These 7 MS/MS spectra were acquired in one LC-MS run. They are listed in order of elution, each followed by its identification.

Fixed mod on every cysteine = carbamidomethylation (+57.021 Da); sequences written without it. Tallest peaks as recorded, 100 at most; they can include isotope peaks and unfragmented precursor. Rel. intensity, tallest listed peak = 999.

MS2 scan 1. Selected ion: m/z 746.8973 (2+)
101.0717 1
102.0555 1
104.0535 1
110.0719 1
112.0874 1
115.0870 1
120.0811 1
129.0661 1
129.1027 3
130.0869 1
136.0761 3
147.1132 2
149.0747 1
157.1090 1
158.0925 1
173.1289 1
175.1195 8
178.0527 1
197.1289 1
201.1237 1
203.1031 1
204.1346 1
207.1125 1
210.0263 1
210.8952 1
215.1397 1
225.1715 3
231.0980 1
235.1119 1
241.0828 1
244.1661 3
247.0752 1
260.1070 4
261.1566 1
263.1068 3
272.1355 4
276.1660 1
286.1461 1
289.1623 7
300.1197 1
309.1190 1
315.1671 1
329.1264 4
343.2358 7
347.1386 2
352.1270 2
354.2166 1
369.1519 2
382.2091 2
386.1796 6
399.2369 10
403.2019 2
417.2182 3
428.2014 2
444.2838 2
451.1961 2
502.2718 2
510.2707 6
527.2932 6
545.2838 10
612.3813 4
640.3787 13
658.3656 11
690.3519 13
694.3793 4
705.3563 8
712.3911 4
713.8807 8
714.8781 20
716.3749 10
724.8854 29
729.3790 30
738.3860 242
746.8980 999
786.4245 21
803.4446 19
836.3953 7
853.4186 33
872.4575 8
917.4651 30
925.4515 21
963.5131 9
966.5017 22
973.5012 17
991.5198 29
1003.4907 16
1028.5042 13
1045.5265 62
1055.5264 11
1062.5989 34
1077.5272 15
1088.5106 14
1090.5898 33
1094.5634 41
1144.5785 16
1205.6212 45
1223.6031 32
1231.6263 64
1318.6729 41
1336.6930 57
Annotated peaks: 101.0717 = Imm-Q, 102.0555 = Imm-E, 112.0874 = Imm-R-NH3, 136.0761 = Imm-Y, 157.1090 = y1-H2O, 158.0925 = y1-NH3, 173.1289 = internal TV-CO, 175.1195 = y1, 201.1237 = internal TV, 272.1355 = y2-NH3, 289.1623 = y2, 315.1671 = internal TVN, 382.2091 = b3-NH3, 386.1796 = y3-NH3, 399.2369 = b3, 403.2019 = y3, 502.2718 = y4, 510.2707 = b4-NH3, 527.2932 = b4, 612.3813 = a5, 640.3787 = b5, 690.3519 = y6, 738.3860 = precursor-NH3^2+, 746.8980 = precursor^2+, 786.4245 = b6-NH3, 803.4446 = b6, 836.3953 = y7-NH3, 853.4186 = y7, 872.4575 = b7-H2O, 966.5017 = y8, 973.5012 = b8-H2O, 991.5198 = b8, 1062.5989 = a9, 1077.5272 = y9-NH3, 1090.5898 = b9, 1094.5634 = y9, 1223.6031 = y10, 1318.6729 = b11, 1336.6930 = y11
Putative IDs:
* RLEQLYSTVNNR, probability 99%
Theoretical neutral mass: 1491.7794 Da; Stretches of unproven order: S7-T8
Probably mixed in: MDGTYACSYTPVK (2+), giving 147.1132 = y1, 247.0752 = b2, 343.2358 = y3, 444.2838 = y4, 694.3793 = y6, 925.4515 = y8, 1088.5106 = y9

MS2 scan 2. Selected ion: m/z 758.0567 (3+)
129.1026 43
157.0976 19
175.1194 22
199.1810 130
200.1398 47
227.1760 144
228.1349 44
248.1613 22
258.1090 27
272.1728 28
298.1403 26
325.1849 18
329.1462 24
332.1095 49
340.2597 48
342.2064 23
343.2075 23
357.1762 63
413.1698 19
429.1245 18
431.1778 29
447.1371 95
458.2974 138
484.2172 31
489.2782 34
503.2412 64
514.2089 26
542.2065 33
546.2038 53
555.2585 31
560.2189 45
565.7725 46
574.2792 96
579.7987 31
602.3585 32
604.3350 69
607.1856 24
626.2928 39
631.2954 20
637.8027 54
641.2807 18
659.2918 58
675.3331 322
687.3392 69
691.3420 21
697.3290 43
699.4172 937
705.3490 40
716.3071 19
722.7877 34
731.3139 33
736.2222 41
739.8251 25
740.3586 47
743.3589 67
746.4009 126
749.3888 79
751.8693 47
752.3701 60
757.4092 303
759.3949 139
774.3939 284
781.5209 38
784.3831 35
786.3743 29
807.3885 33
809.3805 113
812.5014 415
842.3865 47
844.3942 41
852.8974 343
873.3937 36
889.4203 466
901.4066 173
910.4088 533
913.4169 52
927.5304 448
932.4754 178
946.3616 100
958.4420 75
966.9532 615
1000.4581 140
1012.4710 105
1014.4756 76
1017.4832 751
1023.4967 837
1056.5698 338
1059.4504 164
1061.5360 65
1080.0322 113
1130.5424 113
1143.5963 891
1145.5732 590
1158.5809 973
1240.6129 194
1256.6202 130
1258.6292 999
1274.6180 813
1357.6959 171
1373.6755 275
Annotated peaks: 175.1194 = y1, 199.1810 = a2, 227.1760 = b2, 272.1728 = y2, 332.1095 = internal SDE, 340.2597 = b3, 431.1778 = internal LDSD, 447.1371 = internal DSDE, 503.2412 = y4, 574.2792 = y5, 687.3392 = y12^2+, 743.3589 = y13-NH3^2+, 751.8693 = y13^2+, 752.3701 = y13^2+ 13C, 774.3939 = y7, 809.3805 = y14^2+, 852.8974 = y15^2+, 889.4203 = y8, 901.4066 = y16-H2O^2+, 910.4088 = y16^2+, 958.4420 = y17-NH3^2+, 966.9532 = y17^2+, 1000.4581 = y9-NH3, 1017.4832 = y9, 1023.4967 = y18^2+, 1080.0322 = y19^2+, 1145.5732 = y10, 1274.6180 = y11, 1373.6755 = y12
Putative IDs:
* ILLLDSDEVEKQDVTACAPR, probability 99%
Theoretical neutral mass: 2271.1417 Da; Stretches of unproven order: V14-T15, C17-A18
Probably mixed in: NLEPEWAAAASEVK (2+), giving 228.1349 = b2, 357.1762 = b3, 604.3350 = y6, 746.4009 = y8, 1158.5809 = y11

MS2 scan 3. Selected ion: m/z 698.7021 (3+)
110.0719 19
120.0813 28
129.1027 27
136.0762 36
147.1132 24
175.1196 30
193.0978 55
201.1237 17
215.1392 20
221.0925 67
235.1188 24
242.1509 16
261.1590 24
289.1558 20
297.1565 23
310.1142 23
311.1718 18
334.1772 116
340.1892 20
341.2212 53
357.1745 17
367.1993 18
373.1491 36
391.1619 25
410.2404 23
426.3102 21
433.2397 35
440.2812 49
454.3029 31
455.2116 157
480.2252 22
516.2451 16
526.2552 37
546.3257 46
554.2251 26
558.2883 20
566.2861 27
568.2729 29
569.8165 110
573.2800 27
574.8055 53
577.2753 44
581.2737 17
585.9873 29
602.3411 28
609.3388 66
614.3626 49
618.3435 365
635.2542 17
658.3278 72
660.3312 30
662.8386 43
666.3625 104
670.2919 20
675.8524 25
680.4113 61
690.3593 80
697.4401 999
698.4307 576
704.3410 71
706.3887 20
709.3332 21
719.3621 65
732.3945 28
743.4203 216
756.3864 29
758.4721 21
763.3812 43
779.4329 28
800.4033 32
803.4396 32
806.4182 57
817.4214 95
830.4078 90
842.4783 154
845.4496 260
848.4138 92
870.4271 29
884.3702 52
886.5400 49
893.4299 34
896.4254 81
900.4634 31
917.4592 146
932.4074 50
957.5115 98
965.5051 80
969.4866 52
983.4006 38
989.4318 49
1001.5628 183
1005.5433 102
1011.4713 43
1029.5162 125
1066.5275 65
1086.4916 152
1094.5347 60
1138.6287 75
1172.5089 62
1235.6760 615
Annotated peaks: 110.0719 = Imm-H, 129.1027 = y1-H2O, 136.0762 = Imm-Y, 147.1132 = y1, 193.0978 = a2, 201.1237 = y2-NH3, 221.0925 = b2, 334.1772 = b3, 340.1892 = internal PEI, 341.2212 = internal QVI, 433.2397 = y4, 454.3029 = internal QVIL, 455.2116 = internal PEID, 546.3257 = y5, 569.8165 = y10^2+, 577.2753 = internal PHDQV, 609.3388 = y11-H2O^2+, 618.3435 = y11^2+, 675.8524 = y12^2+, 690.3593 = internal PHDQVI, 709.3332 = b13-H2O^2+, 732.3945 = y13^2+, 758.4721 = y7, 845.4496 = y15^2+, 886.5400 = y8, 965.5051 = b18-H2O^2+, 1001.5628 = y9, 1138.6287 = y10, 1235.6760 = y11
Putative IDs:
* GYLAPEIDPHDQVILNTAK, probability 99%
Theoretical neutral mass: 2093.0793 Da; Stretches of unproven order: G1-Y2, P5-E6, V13-I14, N16-A18

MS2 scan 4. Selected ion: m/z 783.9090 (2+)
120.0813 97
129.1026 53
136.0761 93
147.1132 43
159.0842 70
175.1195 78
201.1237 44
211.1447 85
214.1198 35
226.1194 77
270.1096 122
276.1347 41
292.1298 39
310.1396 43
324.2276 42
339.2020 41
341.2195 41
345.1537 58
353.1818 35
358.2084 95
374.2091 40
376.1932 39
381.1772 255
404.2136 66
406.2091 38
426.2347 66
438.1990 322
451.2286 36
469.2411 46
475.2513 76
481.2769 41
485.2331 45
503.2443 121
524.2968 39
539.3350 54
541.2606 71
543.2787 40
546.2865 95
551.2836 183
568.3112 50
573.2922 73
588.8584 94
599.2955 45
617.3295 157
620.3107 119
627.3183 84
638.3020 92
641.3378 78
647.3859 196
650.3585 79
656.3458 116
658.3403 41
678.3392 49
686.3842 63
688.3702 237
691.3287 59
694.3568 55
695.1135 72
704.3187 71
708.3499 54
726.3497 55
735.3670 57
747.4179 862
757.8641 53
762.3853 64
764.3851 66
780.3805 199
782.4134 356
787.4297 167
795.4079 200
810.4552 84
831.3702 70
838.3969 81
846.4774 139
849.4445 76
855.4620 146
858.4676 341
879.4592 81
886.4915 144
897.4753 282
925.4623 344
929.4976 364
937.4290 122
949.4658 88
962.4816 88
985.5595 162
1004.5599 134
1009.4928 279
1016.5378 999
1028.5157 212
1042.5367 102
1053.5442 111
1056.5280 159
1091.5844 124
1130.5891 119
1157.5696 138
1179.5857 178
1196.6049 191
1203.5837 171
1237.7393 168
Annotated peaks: 129.1026 = y1-H2O, 147.1132 = y1, 201.1237 = y2-NH3, 214.1198 = internal AAA, 226.1194 = internal PAG, 292.1298 = b3-H2O, 310.1396 = b3, 339.2020 = internal PAGL, 353.1818 = a4, 381.1772 = b4, 404.2136 = y4, 426.2347 = internal PAGLS, 438.1990 = b5, 475.2513 = y5, 546.2865 = y6, 551.2836 = b6, 617.3295 = y7, 620.3107 = b7-H2O, 688.3702 = y8, 762.3853 = b9-H2O, 780.3805 = b9, 787.4297 = y9, 858.4676 = y10, 879.4592 = b10, 929.4976 = y11, 1016.5378 = y12
Putative IDs:
* [Gln->pyro-Glu]-QTPAGLSAAVAAAAADAK, probability 99%
Theoretical neutral mass: 1565.8049 Da; Stretches of unproven order: Q1-P3, A15-A17

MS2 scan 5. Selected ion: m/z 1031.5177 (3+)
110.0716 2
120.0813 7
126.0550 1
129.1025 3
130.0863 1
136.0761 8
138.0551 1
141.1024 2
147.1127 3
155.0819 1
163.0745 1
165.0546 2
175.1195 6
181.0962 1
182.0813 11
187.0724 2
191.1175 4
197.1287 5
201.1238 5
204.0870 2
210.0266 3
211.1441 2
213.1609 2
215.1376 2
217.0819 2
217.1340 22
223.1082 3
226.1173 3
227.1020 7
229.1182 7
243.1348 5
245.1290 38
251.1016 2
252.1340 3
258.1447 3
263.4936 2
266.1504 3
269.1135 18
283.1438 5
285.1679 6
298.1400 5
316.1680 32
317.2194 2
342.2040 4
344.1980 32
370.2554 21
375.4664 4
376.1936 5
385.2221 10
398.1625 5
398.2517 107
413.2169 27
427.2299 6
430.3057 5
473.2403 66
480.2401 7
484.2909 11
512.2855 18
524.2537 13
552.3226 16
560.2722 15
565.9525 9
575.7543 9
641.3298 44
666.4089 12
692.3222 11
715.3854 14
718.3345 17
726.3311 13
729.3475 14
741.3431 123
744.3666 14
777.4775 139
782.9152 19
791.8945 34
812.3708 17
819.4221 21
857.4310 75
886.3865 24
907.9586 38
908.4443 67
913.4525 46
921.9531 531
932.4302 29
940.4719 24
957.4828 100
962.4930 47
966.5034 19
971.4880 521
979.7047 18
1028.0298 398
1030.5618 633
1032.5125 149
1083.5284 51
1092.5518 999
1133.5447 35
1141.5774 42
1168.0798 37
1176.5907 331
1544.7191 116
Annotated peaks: 120.0813 = Imm-F, 136.0761 = Imm-Y, 155.0819 = internal PG, 182.0813 = y1, 191.1175 = b3-NH3^2+, 201.1238 = internal EV-CO, 211.1441 = internal IP, 213.1609 = internal VL, 215.1376 = internal LE-CO, 217.0819 = internal ES, 217.1340 = internal PF-CO, 227.1020 = internal EP, 229.1182 = internal EV, 243.1348 = internal LE, 245.1290 = internal PF, 251.1016 = y2-H2O, 252.1340 = internal PGP, 266.1504 = internal PAP, 269.1135 = y2, 285.1679 = b2, 298.1400 = internal EPA, 316.1680 = internal APF, 342.2040 = internal EVL, 344.1980 = internal PFV, 370.2554 = a3, 398.2517 = b3, 413.2169 = internal PAPF, 473.2403 = internal MEVL, 512.2855 = internal PAPFV, 552.3226 = b5, 560.2722 = internal PFVES, 641.3298 = internal PAPFVE, 741.3431 = y6, 777.4775 = b7, 857.4310 = b16^2+, 921.9531 = b17^2+, 971.4880 = b18^2+, 1028.0298 = b19^2+, 1092.5518 = b20^2+, 1133.5447 = y10-H2O, 1168.0798 = b22-NH3^2+, 1176.5907 = b22^2+
Putative IDs:
* RQIPGPKPGCFVSGTMEVLEPAPFVESY, probability 90%
Theoretical neutral mass: 3091.5147 Da; Stretches of unproven order: R1-Q2, P4-G5, P6-K7, P8-M16, P21-A22, P23-E26

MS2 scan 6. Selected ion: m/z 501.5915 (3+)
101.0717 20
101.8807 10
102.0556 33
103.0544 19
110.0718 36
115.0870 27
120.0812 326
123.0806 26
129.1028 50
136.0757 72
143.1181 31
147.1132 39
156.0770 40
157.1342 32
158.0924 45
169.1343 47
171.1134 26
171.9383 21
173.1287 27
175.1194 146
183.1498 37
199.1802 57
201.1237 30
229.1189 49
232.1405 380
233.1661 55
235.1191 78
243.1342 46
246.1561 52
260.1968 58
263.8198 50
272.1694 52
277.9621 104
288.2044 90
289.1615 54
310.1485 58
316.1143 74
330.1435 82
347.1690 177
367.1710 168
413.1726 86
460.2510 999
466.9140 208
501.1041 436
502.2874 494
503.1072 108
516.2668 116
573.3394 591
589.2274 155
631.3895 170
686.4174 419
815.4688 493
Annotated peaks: 102.0556 = Imm-E, 115.0870 = a2, 158.0924 = y1-NH3, 175.1194 = y1, 201.1237 = internal VE-CO, 229.1189 = internal VE, 232.1405 = y2, 243.1342 = internal EL, 316.1143 = internal GEE, 330.1435 = y3-NH3, 347.1690 = y3, 460.2510 = y4, 573.3394 = y5, 589.2274 = b6, 686.4174 = y6, 815.4688 = y7
Putative IDs:
* AAGEEMVELILDGR, probability 99%
Theoretical neutral mass: 1501.7446 Da; Stretches of unproven order: A1-M6

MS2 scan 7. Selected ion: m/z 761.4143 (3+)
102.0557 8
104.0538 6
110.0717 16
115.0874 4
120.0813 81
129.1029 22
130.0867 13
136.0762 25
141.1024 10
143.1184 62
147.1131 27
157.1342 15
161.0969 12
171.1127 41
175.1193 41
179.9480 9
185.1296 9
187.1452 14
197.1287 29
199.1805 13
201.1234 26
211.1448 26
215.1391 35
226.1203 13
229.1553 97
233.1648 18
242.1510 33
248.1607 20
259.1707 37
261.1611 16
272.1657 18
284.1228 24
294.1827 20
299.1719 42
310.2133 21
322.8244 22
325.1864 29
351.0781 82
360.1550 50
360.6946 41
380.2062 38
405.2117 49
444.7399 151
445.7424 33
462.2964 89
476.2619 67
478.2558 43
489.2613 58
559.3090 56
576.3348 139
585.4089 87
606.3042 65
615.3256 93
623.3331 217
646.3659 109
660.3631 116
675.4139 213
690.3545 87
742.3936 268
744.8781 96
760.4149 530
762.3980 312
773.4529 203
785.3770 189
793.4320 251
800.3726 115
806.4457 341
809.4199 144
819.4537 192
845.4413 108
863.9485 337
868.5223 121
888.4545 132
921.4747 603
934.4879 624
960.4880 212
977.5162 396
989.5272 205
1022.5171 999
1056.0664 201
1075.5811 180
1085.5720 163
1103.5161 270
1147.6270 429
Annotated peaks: 104.0538 = Imm-M, 110.0717 = Imm-H, 120.0813 = Imm-F, 129.1029 = y1-H2O, 130.0867 = y1-NH3, 143.1184 = a2, 147.1131 = y1, 171.1127 = b2, 248.1607 = y2, 310.2133 = internal VPL, 462.2964 = y4, 476.2619 = internal PLHQ, 559.3090 = y5-NH3, 576.3348 = y5, 623.3331 = internal PLHQF, 646.3659 = b6, 675.4139 = y6, 793.4320 = b7, 806.4457 = y7, 845.4413 = b16-NH3^2+, 921.4747 = y8, 1022.5171 = y9, 1147.6270 = b11
Putative IDs:
* AVPLHQFPVSALTDMVNTLTK, probability 98%
Theoretical neutral mass: 2281.2140 Da; Stretches of unproven order: A1-V2, P3-Q6, P8-A11, T18-L19

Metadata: Species listed for the study: Homo sapiens and Toxoplasma gondii RH. Conditions of this sample: strain: RH AP2XII-1 mAID / AP2XI-2 mAID; material: infected human foreskin fibroblast cells; genotype: AP2XII-1 and AP2XI-2 conditional double knockdown (auxin-inducible degron); treatment: indole-3-acetic acid (AP2 depletion); time: 48 h; medium: DMEM with 10% fetal bovine serum. Peptides were produced with trypsin as the protease. The instrument was Q Exactive HF.